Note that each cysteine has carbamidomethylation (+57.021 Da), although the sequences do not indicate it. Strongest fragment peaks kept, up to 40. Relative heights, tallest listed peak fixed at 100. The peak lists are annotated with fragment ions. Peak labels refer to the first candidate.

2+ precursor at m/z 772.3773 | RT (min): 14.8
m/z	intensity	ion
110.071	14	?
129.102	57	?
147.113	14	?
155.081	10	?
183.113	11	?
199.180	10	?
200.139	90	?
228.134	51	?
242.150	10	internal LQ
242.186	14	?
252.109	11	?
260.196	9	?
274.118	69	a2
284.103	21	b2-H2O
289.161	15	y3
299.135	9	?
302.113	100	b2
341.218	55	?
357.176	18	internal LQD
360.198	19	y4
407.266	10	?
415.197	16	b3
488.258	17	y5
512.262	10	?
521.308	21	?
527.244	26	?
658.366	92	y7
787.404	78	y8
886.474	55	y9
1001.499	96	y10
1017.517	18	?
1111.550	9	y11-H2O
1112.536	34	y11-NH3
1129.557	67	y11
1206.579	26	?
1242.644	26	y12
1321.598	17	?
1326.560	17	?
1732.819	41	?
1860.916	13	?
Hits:
* DWLQDVEGLQAGGR - near certain, 99%
Mods: none
Error: -1.7 ppm
Share of listed intensity explained: 57%
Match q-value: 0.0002

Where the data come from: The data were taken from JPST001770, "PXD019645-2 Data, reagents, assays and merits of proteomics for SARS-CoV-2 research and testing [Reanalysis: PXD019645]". Digestion enzyme: trypsin. The experiment used Orbitrap Fusion Lumos as its mass spectrometer.